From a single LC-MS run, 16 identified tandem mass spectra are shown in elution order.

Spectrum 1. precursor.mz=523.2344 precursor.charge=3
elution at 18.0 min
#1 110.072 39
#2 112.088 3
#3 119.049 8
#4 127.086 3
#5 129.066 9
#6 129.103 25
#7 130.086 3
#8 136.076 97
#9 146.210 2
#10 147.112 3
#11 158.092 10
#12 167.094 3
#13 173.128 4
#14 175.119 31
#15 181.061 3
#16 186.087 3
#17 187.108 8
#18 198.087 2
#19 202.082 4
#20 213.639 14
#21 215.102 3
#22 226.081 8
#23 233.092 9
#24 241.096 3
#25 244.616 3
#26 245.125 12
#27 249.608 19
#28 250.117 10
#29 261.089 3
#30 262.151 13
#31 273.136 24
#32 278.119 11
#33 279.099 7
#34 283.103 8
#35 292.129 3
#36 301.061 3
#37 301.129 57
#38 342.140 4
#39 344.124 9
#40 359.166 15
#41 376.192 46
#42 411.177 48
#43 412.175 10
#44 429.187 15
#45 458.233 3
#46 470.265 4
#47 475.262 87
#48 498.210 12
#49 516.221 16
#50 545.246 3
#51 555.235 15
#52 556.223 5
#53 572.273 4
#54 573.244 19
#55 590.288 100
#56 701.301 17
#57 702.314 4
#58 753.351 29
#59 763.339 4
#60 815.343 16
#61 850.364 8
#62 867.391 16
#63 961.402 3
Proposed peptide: HYQSGQNYDVNSR (secure, 99%)
Formula: C65H94N22O24
Neutral mass: 1566.681 Da
Annotation:
590.288 → y5
136.076 → imm(Y)
475.262 → y4
301.129 → b2
411.177 → b3-H2O
376.192 → y3
110.072 → imm(H)
175.119 → y1
753.351 → y6
273.136 → a2
573.244 → b5
249.608 → b4-H2O++
701.301 → b6
815.343 → b7
867.391 → y7
516.221 → b4
555.235 → b5-H2O
359.166 → y3-NH3
429.187 → b3
262.151 → y2
245.125 → y2-NH3
498.210 → b4-H2O
278.119 → b5-H2O++
158.092 → y1-NH3
850.364 → y7-NH3
279.099 → internal YD
556.223 → b5-NH3
572.273 → y5-H2O
202.082 → internal NS
215.102 → b3++
545.246 → a5
292.129 → internal YQ
458.233 → y4-NH3
112.088 → imm(R-NH3)
186.087 → internal GQ

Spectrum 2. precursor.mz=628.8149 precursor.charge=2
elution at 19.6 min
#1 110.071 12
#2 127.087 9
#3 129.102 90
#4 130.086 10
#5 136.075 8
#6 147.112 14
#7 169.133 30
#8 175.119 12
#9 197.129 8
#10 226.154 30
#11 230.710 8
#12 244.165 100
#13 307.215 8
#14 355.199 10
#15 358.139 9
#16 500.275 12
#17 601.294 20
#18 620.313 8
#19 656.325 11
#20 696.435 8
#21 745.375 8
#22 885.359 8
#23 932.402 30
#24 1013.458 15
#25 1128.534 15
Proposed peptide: KPVSDEPMEPK (secure, 99%)
Formula: C54H89N13O19S
Neutral mass: 1255.615 Da
Annotation:
244.165 → y2
129.102 → y1-H2O
932.402 → y8
169.133 → internal PV-CO
226.154 → b2
601.294 → y5
1013.458 → b9
1128.534 → y10
147.112 → y1
656.325 → b6
355.199 → y3-H2O
130.086 → y1-NH3
197.129 → internal PV
307.215 → b3-H2O

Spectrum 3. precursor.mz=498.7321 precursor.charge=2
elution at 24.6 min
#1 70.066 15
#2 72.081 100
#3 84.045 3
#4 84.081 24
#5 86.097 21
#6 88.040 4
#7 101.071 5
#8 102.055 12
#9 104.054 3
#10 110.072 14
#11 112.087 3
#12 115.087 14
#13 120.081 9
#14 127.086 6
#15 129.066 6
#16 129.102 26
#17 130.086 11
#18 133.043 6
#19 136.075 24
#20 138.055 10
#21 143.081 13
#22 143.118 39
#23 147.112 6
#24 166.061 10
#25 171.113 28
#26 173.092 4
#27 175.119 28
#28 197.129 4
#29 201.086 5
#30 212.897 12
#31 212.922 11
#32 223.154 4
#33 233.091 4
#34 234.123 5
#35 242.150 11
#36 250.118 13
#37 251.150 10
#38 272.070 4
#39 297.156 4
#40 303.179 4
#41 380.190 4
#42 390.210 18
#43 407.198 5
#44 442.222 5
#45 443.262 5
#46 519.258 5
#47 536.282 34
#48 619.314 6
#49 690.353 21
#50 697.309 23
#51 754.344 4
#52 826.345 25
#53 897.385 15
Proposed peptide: VAEC[+57.0215]FSQR (secure, 99%)
Formula: C41H65N13O14S
Neutral mass: 995.450 Da
Annotation:
72.081 → imm(V)
143.118 → a2
171.113 → b2
175.119 → y1
826.345 → y6
697.309 → y5
390.210 → y3
897.385 → y7
102.055 → imm(E)
120.081 → imm(F)
133.043 → imm(C(cam))
101.071 → imm(Q)
201.086 → internal AE
303.179 → y2
173.092 → internal AE-CO
84.045 → imm(E-H2O)
112.087 → imm(R-NH3)

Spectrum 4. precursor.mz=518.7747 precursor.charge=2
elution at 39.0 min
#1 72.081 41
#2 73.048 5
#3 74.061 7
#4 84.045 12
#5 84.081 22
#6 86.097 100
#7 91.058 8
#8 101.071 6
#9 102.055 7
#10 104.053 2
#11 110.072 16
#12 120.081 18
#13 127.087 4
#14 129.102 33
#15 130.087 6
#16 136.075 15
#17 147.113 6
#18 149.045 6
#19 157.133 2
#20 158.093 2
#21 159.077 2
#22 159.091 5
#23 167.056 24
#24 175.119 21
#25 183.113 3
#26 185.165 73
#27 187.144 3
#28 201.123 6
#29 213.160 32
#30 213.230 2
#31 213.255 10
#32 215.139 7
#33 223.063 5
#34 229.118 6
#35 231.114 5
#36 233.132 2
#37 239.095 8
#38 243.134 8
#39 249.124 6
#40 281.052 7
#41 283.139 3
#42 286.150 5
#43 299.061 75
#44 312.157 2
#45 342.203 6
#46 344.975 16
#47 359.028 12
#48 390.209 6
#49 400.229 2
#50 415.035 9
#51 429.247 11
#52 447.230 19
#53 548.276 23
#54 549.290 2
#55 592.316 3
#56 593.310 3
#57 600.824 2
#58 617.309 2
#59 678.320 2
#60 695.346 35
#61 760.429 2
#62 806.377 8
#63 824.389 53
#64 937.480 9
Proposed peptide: VLEFTGSQR (secure, 99%)
Formula: C45H73N13O15
Neutral mass: 1035.535 Da
Annotation:
86.097 → imm(L/I)
185.165 → a2
824.389 → y7
72.081 → imm(V)
695.346 → y6
213.160 → b2
548.276 → y5
175.119 → y1
447.230 → y4
120.081 → imm(F)
84.045 → imm(E-H2O)
937.480 → y8
806.377 → y7-H2O
243.134 → internal LE
74.061 → imm(T)
215.139 → internal LE-CO
102.055 → imm(E)
101.071 → imm(Q)
249.124 → internal FT
342.203 → b3
390.209 → y3
286.150 → y2-NH3
231.114 → internal FT-H2O
158.093 → y1-NH3
678.320 → y6-NH3
159.077 → internal TG

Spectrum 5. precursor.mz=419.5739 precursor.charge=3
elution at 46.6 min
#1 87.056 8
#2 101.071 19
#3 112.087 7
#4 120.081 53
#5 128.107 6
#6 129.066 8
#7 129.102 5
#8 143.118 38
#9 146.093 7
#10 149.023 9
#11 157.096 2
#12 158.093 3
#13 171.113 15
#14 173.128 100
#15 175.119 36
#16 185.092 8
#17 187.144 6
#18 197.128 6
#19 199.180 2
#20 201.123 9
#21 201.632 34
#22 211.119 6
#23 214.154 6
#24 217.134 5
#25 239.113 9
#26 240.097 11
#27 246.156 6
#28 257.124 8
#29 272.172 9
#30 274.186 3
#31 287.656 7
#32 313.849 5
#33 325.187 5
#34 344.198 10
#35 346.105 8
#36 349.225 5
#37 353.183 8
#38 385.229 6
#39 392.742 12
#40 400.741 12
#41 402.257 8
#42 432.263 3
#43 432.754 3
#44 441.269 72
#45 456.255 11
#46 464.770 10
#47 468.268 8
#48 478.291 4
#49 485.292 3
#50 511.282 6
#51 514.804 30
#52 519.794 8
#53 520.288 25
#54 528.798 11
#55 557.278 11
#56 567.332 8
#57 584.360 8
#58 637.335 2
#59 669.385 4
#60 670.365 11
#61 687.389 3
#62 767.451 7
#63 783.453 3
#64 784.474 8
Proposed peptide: SLQQILGDARR (secure, 99%)
Formula: C52H93N19O17
Neutral mass: 1255.700 Da
Annotation:
173.128 → a2
143.118 → internal LG-CO
175.119 → y1
201.632 → y3++
520.288 → y9-NH3++
101.071 → imm(Q)
171.113 → internal LG
400.741 → y7++
557.278 → y5-NH3
528.798 → y9++
670.365 → y6-NH3
456.255 → y8-NH3++
344.198 → y6++
464.770 → y8++
201.123 → b2
402.257 → y3
519.794 → y9-H2O++
257.124 → internal QQ
112.087 → imm(R-NH3)
287.656 → y5++
385.229 → y3-NH3
669.385 → y6-H2O
687.389 → y6
783.453 → y7-NH3
158.093 → y1-NH3

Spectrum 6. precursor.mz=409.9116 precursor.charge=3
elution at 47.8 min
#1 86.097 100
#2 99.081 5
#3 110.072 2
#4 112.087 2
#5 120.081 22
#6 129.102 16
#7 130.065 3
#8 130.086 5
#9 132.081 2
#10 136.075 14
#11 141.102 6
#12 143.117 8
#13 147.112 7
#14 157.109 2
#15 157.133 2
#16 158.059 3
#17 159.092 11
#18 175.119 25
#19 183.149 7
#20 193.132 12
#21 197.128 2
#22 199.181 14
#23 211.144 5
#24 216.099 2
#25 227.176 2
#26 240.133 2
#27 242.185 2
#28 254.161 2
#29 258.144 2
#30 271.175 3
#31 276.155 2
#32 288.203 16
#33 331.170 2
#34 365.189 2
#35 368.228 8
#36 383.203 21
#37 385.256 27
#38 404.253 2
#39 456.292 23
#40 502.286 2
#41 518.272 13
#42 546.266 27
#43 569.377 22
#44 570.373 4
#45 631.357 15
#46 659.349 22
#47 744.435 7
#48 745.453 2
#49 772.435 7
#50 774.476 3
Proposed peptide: RPEYILAPIR (secure, 99%)
Formula: C57H94N16O14
Neutral mass: 1226.713 Da
Annotation:
86.097 → imm(L/I)
546.266 → b4
385.256 → y3
175.119 → y1
456.292 → y4
569.377 → y5
659.349 → b5
383.203 → b3
288.203 → y2
631.357 → a5
136.075 → imm(Y)
199.181 → internal IL-CO
518.272 → a4
193.132 → y3++
368.228 → y3-NH3
183.149 → internal PI-CO
772.435 → b6
744.435 → a6
211.144 → internal PI
271.175 → y2-NH3
157.109 → y1-H2O
227.176 → internal IL
254.161 → b2
365.189 → b3-H2O
112.087 → imm(R-NH3)

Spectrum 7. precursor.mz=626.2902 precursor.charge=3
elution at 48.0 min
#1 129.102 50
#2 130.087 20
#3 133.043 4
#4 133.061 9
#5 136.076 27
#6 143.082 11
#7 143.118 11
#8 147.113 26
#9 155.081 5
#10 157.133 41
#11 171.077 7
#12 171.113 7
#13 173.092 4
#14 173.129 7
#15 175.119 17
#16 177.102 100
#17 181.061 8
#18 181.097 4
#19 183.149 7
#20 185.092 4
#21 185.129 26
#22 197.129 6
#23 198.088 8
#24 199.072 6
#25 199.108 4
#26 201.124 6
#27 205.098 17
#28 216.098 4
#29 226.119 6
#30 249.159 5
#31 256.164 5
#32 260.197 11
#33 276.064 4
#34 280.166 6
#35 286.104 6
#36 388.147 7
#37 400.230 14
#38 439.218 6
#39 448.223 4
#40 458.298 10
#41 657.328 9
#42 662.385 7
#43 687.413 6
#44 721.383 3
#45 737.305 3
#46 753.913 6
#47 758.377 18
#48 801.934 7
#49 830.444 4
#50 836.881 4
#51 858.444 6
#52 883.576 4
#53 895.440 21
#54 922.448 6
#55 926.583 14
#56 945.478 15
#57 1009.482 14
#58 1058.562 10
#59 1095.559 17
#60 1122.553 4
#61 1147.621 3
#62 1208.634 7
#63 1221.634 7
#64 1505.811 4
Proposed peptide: GFGGDSAYLSHM[+15.9949]NTYIK (probable, 90%)
Formula: C83H121N21O27S
Neutral mass: 1875.849 Da
Annotation:
177.102 → a2
129.102 → y1-H2O
136.076 → imm(Y)
147.113 → y1
130.087 → y1-NH3
205.098 → b2
945.478 → y8-CH4SO
1009.482 → y8
260.197 → y2
1058.562 → y9-CH4SO
1221.634 → y10-CH4SO
858.444 → y7-CH4SO
922.448 → y7
1122.553 → y9
836.881 → y15++
721.383 → y6-CH4SO
Likely interfering peptide: QSGPPSLLSIHTQEPQR/3 at m/z 625.66, with y1 175.119, b2 216.098, y3 400.230, y5 657.328, y6 758.377, y7 895.440, y9 1095.559, y10 1208.634, y13 1505.811

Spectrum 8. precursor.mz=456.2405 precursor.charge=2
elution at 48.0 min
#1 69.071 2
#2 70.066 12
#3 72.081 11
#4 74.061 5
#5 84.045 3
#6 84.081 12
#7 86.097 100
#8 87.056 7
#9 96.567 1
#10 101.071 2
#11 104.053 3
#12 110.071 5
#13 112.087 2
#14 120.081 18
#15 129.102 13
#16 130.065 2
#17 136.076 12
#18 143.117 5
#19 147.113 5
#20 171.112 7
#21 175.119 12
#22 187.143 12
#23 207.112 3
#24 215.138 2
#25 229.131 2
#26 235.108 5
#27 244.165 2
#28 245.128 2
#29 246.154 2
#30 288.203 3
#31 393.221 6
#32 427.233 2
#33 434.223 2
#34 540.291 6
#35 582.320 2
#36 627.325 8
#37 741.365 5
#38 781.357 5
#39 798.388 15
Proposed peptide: IGNSFFAR (secure, 99%)
Formula: C42H62N12O11
Neutral mass: 910.466 Da
Annotation:
86.097 → imm(L/I)
120.081 → imm(F)
798.388 → y7
175.119 → y1
627.325 → y5
87.056 → imm(N)
171.112 → b2
393.221 → y3
540.291 → y4
741.365 → y6
781.357 → y7-NH3
143.117 → a2
235.108 → internal SF
207.112 → internal SF-CO
246.154 → y2
229.131 → y2-NH3
112.087 → imm(R-NH3)

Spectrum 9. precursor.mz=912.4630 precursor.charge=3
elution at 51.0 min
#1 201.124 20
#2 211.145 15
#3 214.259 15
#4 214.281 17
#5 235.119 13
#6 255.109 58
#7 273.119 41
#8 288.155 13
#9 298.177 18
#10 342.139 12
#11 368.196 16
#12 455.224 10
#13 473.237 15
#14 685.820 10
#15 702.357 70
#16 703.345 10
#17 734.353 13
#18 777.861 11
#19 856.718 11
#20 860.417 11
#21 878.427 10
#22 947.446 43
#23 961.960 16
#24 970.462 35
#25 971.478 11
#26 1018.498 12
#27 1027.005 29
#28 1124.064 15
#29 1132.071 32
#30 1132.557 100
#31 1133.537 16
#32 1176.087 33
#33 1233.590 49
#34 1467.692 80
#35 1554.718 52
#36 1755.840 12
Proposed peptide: GQSISPLIGQSISPHTGQSGTPASSQGR (probable, 90%)
Formula: C113H187N37O42
Neutral mass: 2734.367 Da
Annotation:
1132.557 → y12
1467.692 → y15
702.357 → y7
255.109 → b3-H2O
1554.718 → y16
1233.590 → y13
947.446 → y10
273.119 → b3
970.462 → y20++
1132.071 → y23++
1027.005 → y21++
201.124 → internal SI
298.177 → internal ISP
368.196 → b4-H2O
961.960 → y20-NH3++
211.145 → internal PL
473.237 → b5
235.119 → internal PH
734.353 → y15++
288.155 → internal SIS
1018.498 → y21-NH3++
777.861 → y16++
860.417 → y9
455.224 → b5-H2O
685.820 → y14++

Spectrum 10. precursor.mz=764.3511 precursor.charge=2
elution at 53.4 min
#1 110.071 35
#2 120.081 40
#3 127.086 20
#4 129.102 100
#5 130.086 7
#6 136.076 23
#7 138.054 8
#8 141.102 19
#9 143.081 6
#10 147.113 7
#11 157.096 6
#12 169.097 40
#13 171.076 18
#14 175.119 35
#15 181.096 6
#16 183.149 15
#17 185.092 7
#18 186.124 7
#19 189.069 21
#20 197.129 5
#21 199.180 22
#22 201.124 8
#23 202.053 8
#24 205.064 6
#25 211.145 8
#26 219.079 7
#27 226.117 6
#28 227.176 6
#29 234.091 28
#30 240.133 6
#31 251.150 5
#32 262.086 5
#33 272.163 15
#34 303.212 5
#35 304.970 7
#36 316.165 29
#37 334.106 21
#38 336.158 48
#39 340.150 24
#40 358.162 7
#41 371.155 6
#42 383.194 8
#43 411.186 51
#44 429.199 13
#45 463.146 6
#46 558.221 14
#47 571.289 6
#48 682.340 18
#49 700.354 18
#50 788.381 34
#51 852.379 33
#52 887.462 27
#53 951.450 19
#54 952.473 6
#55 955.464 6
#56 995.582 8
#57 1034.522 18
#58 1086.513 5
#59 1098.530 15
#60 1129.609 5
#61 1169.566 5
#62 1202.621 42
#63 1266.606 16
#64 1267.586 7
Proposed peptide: C[+57.0215]TPAFVSLM[+15.9949]ENSR (secure, 99%)
Formula: C63H102N18O22S2
Neutral mass: 1526.688 Da
Annotation:
1202.621 → y11-CH4SO
120.081 → imm(F)
175.119 → y1
852.379 → y7
234.091 → a2
887.462 → y8-CH4SO
951.450 → y8
1034.522 → y9-CH4SO
1266.606 → y11
1098.530 → y9
262.086 → b2
1169.566 → y10

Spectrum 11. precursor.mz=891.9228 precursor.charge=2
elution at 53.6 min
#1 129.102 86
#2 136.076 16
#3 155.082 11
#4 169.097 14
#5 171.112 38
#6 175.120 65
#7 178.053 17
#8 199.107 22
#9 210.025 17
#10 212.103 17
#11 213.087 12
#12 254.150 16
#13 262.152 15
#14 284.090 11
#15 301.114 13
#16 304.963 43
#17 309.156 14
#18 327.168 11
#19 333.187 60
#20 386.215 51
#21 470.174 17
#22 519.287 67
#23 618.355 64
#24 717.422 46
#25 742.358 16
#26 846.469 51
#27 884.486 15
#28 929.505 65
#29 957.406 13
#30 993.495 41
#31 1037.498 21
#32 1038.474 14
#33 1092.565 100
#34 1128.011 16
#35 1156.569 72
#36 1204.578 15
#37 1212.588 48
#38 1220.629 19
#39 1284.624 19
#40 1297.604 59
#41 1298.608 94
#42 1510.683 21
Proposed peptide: ANDPTQYM[+15.9949]EVVSVASR (secure, 99%)
Formula: C74H119N21O28S
Neutral mass: 1781.831 Da
Annotation:
1092.565 → y10-CH4SO
1156.569 → y10
519.287 → y5
929.505 → y9-CH4SO
175.120 → y1
618.355 → y6
333.187 → y3
846.469 → y8
717.422 → y7
993.495 → y9
1220.629 → y11-CH4SO
1284.624 → y11
136.076 → imm(Y)
262.152 → y2
309.156 → internal PTQ-H2O
301.114 → b3
327.168 → internal PTQ
284.090 → b3-NH3

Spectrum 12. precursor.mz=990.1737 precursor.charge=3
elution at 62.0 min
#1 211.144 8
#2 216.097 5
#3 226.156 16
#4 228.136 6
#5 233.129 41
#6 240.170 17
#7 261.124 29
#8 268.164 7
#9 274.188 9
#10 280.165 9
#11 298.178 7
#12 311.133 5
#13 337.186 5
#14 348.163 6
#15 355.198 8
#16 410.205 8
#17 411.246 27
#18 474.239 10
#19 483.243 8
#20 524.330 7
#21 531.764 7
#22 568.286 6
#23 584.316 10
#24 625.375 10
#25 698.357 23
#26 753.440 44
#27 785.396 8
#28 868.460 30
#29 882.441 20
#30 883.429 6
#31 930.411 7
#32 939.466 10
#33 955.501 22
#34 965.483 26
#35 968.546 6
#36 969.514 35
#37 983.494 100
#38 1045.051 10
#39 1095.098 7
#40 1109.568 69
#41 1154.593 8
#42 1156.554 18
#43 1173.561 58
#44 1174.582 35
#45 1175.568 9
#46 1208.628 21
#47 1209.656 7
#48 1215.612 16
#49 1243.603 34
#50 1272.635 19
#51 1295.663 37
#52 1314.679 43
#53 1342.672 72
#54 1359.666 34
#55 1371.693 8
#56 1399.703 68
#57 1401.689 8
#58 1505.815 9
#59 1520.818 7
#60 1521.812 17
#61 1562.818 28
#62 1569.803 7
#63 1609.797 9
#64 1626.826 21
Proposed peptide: [+42.0106]-ANTVRNPSTPYVGPISVGM[+15.9949]TDGATIHVR (secure, 99%)
Formula: C127H206N38O42S
Neutral mass: 2967.499 Da
Annotation:
983.494 → b9
1342.672 → b12
1109.568 → y11-CH4SO
1399.703 → b13
1173.561 → y11
753.440 → y7
1314.679 → a12
233.129 → internal PY-CO
1295.663 → y13-CH4SO
969.514 → y9
1359.666 → y13
1243.603 → b11
868.460 → y8
261.124 → internal PY
1562.818 → y16-CH4SO
411.246 → y3
965.483 → b9-H2O
698.357 → b6
1626.826 → y16
882.441 → b8
1272.635 → y12
1156.554 → y11-NH3
1215.612 → a11
625.375 → y5
584.316 → b5
1609.797 → y16-NH3
1505.815 → y15-CH4SO
274.188 → y2
280.165 → internal PIS-H2O
410.205 → b4-H2O
1371.693 → a13
211.144 → internal PI
483.243 → b9-H2O++
355.198 → internal GPIS
785.396 → y15++
268.164 → internal GPI
1569.803 → y15
524.330 → y4
298.178 → internal PIS
531.764 → b10-H2O++
311.133 → b3-H2O
216.097 → internal NT

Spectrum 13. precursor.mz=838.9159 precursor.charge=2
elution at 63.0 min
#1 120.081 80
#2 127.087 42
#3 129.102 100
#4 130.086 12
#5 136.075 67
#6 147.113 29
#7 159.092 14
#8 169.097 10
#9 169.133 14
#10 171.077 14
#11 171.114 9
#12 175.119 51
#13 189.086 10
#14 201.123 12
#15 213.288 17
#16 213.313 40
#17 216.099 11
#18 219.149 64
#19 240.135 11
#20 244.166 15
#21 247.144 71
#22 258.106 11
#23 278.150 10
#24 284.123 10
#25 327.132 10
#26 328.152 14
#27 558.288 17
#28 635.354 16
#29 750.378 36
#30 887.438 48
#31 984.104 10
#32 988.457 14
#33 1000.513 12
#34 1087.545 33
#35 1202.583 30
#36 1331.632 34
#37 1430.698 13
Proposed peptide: VFVEDSIHDEFLAR (secure, 99%)
Formula: C76H113N19O24
Neutral mass: 1675.817 Da
Annotation:
120.081 → imm(F)
247.144 → b2
219.149 → a2
175.119 → y1
887.438 → y7
750.378 → y6
1331.632 → y11
1087.545 → y9
1202.583 → y10
635.354 → y5
1430.698 → y12
1000.513 → y8
201.123 → internal SI

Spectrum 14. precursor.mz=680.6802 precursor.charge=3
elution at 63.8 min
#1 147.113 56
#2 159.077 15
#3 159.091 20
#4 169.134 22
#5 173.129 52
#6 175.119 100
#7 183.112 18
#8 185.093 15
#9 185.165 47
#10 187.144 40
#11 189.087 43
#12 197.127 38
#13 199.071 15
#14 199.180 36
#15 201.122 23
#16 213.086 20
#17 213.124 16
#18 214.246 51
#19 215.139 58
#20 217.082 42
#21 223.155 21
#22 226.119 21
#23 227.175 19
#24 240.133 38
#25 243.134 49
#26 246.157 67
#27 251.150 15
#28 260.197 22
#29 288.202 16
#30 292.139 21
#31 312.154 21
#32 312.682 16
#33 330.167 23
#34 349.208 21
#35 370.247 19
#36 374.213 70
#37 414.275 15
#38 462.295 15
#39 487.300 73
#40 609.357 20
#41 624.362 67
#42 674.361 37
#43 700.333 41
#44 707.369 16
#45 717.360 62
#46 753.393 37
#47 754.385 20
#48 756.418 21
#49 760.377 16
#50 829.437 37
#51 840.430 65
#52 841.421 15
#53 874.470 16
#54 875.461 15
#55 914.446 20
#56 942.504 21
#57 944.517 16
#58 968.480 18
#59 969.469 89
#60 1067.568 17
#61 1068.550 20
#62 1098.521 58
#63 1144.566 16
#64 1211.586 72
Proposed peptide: KEEIDTLLEESEHIAQR (secure, 99%)
Formula: C86H142N24O33
Neutral mass: 2039.019 Da
Annotation:
175.119 → y1
969.469 → y8
487.300 → y4
1211.586 → y10
374.213 → y3
624.362 → y5
840.430 → y7
1098.521 → y9
700.333 → b12-NH3++
240.133 → b2-H2O
753.393 → y6
829.437 → b7
330.167 → internal IDT
942.504 → b8
312.154 → internal IDT-H2O
312.682 → y5++
185.093 → b3-H2O++

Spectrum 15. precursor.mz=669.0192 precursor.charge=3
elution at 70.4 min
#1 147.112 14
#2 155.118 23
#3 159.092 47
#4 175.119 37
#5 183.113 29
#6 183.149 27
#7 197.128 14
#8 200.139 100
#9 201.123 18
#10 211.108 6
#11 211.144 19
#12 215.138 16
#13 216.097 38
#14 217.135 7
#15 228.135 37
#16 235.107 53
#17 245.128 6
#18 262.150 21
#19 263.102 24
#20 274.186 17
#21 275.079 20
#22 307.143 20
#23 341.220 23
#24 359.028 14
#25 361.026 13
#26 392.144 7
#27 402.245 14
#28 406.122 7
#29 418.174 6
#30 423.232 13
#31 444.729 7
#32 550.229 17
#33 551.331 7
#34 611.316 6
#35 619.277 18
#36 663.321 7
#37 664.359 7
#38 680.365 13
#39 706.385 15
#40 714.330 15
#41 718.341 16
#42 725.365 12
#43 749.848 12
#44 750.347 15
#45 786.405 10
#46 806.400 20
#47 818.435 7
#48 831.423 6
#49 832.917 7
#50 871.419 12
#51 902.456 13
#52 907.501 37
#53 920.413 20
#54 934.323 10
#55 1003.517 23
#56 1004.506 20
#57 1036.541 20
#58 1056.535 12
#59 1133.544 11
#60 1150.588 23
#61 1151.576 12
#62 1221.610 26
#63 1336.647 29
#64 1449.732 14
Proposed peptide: NLLSQIDANEGGLEKFTR (secure, 99%)
Formula: C86H141N25O30
Neutral mass: 2004.036 Da
Annotation:
200.139 → a2
175.119 → y1
228.135 → b2
907.501 → y8
1336.647 → y12
1221.610 → y11
341.220 → b3
1150.588 → y10
1036.541 → y9
1449.732 → y13
423.232 → y3
680.365 → y5
725.365 → y13++
1133.544 → y10-NH3
832.917 → y15++
551.331 → y4
611.316 → y11++
211.108 → b2-NH3

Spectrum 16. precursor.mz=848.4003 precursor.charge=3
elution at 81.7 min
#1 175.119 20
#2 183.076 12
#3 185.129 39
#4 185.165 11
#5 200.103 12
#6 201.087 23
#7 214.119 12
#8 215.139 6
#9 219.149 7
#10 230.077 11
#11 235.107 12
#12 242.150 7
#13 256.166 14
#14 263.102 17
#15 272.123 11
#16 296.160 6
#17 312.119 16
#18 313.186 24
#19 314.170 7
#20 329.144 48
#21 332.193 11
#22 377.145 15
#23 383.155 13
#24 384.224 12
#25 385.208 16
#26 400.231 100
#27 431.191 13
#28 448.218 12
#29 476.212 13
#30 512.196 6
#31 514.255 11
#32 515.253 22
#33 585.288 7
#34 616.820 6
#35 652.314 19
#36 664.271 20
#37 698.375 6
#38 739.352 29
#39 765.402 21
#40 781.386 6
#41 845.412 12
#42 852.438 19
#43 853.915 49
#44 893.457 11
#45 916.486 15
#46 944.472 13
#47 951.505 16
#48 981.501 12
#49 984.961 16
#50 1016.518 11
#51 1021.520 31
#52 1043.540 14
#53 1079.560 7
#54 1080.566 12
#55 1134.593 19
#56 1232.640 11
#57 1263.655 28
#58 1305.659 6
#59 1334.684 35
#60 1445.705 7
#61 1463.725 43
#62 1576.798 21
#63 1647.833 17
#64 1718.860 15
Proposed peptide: VNDFVFDPFDDSRLLVGC[+57.0215]DNAK (probable, 90%)
Formula: C112H167N29O37S
Neutral mass: 2542.179 Da
Annotation:
853.915 → y15++
329.144 → b3
664.271 → y6
984.961 → y17++
312.119 → b3-NH3
476.212 → b4
214.119 → b2
448.218 → a4
332.193 → y3
1232.640 → y11
616.820 → y11++

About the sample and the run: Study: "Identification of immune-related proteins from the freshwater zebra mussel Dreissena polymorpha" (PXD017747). The sample was taken from Dreissena polymorpha. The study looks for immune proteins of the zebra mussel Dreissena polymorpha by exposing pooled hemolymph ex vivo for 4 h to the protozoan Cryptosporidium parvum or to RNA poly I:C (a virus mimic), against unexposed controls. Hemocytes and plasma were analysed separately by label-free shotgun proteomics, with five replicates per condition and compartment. Cleavage enzyme: trypsin. The instrument used was Q Exactive HF.